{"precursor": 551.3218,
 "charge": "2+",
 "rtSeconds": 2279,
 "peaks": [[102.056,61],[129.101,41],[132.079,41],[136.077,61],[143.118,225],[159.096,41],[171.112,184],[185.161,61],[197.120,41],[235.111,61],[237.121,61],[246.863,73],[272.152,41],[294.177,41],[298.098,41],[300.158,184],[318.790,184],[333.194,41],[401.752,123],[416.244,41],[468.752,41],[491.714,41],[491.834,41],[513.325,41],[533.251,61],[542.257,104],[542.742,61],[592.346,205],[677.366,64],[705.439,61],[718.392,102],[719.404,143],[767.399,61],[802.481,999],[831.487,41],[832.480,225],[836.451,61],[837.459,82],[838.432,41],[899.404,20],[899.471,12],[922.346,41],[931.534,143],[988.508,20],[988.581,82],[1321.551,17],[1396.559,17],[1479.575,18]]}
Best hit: GLEPIANIFK (very likely)
Mods: none
Molecular formula: C52H84N12O14
Precursor mass error: +5.5 ppm
Cleavages seen: 5 of 9
Residues whose order the peaks leave open: G1-L2, A6-I8, F9-K10
Marked peaks: 102.056 (imm E) | 143.118 (a2+) | 171.112 (b2+) | 294.177 (y2+) | 300.158 (b3+) | 401.752 (y7++) | 592.346 (y5+) | 677.366 (b7-H2O+) | 705.439 (y6+) | 802.481 (y7+) | 931.534 (y8+)

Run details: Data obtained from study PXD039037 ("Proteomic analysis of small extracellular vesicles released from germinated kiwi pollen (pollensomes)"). The sample derives from Actinidia chinensis. Extracellular vesicles (pollensomes) were isolated from the medium of kiwi pollen germinated in vitro and profiled by proteomics. The aim was to characterise the vesicle proteome and its markers such as ALIX homolog. Conditions of this sample: material: extracellular vesicles from pollen; treatment: germinated pollen; medium: germination medium (10% sucrose, boric acid, calcium nitrate). The enzyme used for digestion was trypsin. The data come from TripleTOF 6600.